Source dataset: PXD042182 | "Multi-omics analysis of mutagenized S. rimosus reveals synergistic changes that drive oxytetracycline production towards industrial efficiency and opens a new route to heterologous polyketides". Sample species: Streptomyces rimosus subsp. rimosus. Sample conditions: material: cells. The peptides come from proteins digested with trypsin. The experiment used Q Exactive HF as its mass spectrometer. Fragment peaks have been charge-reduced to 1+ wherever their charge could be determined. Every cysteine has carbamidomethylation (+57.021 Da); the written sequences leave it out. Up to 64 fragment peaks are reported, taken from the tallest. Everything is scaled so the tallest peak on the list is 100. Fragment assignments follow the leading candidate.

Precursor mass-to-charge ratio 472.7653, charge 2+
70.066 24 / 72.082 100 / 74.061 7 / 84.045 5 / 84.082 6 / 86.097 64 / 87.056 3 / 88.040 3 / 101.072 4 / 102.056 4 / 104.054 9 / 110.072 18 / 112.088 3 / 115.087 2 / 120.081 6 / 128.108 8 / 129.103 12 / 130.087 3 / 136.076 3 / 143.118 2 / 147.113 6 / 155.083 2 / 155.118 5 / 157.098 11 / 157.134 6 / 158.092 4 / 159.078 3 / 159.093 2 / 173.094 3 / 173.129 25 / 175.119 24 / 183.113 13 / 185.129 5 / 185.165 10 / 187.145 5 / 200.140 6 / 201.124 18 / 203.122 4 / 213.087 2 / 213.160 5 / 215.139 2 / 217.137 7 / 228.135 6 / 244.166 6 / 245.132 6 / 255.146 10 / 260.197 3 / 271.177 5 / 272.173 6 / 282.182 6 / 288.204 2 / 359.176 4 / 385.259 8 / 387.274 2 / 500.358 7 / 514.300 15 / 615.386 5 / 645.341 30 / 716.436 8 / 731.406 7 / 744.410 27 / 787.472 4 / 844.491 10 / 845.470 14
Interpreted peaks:
70.066  Imm-P
72.082  Imm-V
74.061  Imm-T
84.045  Imm-E-H2O
86.097  Imm-L/I
102.056  Imm-E
104.054  Imm-M
112.088  Imm-R-NH3
158.092  y1-NH3
173.129  a2
175.119  y1
183.113  b2-H2O
201.124  b2
255.146  y2-NH3
272.173  y2
282.182  b3-H2O
385.259  y3
514.300  y4
645.341  y5
744.410  y6
Call: VTVMELPR - 99%
Mods: none | Calculated monoisotopic mass: 943.5161 Da | Mass error: -0.0 ppm | Share of listed intensity explained: 62% | Protein: Major membrane protein I (mmpI2, A0ABY3YUV1) | Species: Streptomyces rimosus | Measured neutral mass: 943.516 Da